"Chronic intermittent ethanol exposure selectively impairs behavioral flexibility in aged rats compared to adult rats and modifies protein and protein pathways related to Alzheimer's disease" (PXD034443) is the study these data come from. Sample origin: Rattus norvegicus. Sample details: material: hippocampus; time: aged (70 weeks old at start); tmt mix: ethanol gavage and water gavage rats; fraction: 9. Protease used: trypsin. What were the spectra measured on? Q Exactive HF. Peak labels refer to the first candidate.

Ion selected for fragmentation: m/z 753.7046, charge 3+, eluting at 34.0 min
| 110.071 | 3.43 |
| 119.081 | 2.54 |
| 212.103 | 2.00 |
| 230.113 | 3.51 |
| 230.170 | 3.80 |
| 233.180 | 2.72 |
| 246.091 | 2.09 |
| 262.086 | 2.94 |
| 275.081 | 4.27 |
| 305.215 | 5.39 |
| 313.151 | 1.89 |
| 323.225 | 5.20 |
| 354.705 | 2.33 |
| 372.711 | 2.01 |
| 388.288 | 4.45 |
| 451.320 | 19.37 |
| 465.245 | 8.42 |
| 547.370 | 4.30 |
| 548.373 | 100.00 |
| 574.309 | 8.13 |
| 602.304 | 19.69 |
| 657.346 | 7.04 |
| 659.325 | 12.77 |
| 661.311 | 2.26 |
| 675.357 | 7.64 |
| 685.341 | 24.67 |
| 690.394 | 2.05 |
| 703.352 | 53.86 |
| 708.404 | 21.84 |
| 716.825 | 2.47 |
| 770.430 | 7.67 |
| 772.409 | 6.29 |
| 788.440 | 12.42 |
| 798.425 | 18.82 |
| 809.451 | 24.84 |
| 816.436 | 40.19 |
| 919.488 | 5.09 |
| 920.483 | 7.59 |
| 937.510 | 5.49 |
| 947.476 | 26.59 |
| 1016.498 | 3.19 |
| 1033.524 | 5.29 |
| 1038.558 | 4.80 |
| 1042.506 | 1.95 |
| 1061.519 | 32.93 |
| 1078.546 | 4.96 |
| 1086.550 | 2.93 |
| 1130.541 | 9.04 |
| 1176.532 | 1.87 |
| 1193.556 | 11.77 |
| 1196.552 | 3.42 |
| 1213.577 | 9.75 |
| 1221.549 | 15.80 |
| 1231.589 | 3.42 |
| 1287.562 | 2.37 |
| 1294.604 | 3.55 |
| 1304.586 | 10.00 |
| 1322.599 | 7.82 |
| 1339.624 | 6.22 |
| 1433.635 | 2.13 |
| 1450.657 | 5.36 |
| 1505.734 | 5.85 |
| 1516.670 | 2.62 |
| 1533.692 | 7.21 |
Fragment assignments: {"y1+ +K[TMTpro]": 451.320, "y2+ +P": 548.373, "y3+ +C[Carbamidomethyl]": 708.404, "y3++": 354.705, "y4+ +T": 809.451, "y5+ +Q": 937.510, "y6+ +T": 1038.558, "b1+ +[TMTpro]-C[Carbamidomethyl]": 465.245, "b2+ +H": 602.304, "b3+ +T": 703.352, "b4+ +I": 816.436, "b5+ +M": 947.476, "b6+ +N": 1061.519, "b7+ +C[Carbamidomethyl]": 1221.549, "b8+ +T": 1322.599, "b9+ +Q": 1450.657, "y3-H2O+": 690.394, "y5-NH3+": 920.483, "b3-H2O+": 685.341, "b4-H2O+": 798.425, "b8-H2O+": 1304.586, "b9-NH3+": 1433.635, "b9-H2O++": 716.825, "b10-H2O+": 1533.692, "a2+": 574.309, "a3+": 675.357, "a4+": 788.440, "a6+": 1033.524, "a7+": 1193.556, "a8+": 1294.604, "internal TQ-H2O": 212.103, "internal TQ": 230.113, "internal MN": 246.091, "internal C[Carbamidomethyl]T": 262.086, "internal NC[Carbamidomethyl]": 275.081, "imm. H": 110.071, "tag ion": 305.215}
Hits:
1. [TMTpro]-C[Carbamidomethyl]HTIMNC[Carbamidomethyl]TQTC[Carbamidomethyl]PK[TMTpro] (very high)
Mods: a TMTpro tag on the N-terminus, carbamidomethylation on C1, carbamidomethylation on C7, carbamidomethylation on C11 and a TMTpro tag on K13 | Formula: C80[13C]14H157N23[15N]4O28S4 | Calculated mass: 2258.0925 Da | Cleavages seen: 12 of 12 | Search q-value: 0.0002 | Measured neutral mass: 2258.092 Da | Order taken from the database: none